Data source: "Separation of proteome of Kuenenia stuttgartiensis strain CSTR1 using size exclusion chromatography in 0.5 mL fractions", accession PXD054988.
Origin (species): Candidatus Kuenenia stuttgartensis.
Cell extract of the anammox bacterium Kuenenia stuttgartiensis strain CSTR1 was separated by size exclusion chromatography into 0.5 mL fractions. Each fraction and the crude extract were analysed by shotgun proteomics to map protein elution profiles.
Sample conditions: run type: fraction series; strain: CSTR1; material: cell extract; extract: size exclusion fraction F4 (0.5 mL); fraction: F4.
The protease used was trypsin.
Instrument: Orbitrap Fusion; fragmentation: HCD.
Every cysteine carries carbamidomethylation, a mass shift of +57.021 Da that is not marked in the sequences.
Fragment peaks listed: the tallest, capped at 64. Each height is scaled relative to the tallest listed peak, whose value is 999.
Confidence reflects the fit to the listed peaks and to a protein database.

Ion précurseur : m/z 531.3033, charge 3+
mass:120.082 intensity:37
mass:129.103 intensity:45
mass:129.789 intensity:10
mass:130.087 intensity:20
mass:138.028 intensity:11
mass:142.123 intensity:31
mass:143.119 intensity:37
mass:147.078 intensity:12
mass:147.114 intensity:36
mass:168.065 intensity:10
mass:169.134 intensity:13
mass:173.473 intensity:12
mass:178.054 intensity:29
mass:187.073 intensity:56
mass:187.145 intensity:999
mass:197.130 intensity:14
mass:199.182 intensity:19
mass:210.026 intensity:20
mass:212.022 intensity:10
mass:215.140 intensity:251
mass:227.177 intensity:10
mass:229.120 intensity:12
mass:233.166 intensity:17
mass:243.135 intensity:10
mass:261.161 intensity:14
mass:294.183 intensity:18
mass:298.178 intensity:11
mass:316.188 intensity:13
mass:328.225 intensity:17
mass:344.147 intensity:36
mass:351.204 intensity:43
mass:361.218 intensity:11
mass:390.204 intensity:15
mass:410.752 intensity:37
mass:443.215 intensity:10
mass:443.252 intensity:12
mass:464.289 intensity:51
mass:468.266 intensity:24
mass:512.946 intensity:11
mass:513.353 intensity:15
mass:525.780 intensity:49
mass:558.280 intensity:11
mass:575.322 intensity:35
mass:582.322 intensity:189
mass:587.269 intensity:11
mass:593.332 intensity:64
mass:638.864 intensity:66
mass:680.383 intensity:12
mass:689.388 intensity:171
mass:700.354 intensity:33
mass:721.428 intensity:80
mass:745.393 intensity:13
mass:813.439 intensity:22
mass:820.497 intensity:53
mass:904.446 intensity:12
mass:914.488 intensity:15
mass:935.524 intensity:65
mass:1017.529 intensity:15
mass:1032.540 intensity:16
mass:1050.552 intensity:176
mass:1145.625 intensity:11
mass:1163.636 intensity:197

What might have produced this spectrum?
TITLLDDVKEIGFK
Est. probability: 99%

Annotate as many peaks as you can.
| m/z | ion |
|---|---|
| 187.145 | a2 |
| 215.140 | b2 |
| 1163.636 | y10 |
| 582.322 | y10^2 |
| 1050.552 | y9 |
| 689.388 | y12^2 |
| 721.428 | y6 |
| 638.864 | y11^2 |
| 935.524 | y8 |
| 593.332 | y5 |
| 820.497 | y7 |
| 464.289 | y4 |
| 525.780 | y9^2 |
| 129.103 | y1-18 |
| 351.204 | y3 |
| 410.752 | y7^2 |
| 120.082 | F immonium |
| 344.147 | internal-LDD |
| 147.114 | y1 |
| 575.322 | y5-18 |
| 468.266 | y8^2 |
| 130.087 | y1-17 |
| 199.182 | internal-LL-28 |
| 294.183 | y2 |
| 328.225 | internal-ITL |
| 1032.540 | y9-18 |
| 197.130 | b2-18 |
| 316.188 | b3 |
| 443.252 | internal-TLLD |
| 680.383 | y12-18^2 |
| 229.120 | internal-LD |
| 298.178 | b3-18 |
| 361.218 | y6^2 |
| 1145.625 | y10-18 |
| 243.135 | internal-EI |
| 227.177 | internal-LL |
| 443.215 | internal-LDDV |

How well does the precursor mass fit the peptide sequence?
Computed m/z 531.3029, giving +0.8 ppm error.

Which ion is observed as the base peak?
The m/z 187.145 peak is a2, meaning the first 2 residues (TI), charge 1+, minus CO.

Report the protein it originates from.
DNA-directed RNA polymerase subunit beta' (rpoC, Q1Q127, Kuenenia stuttgartiensis), residues 614 to 627.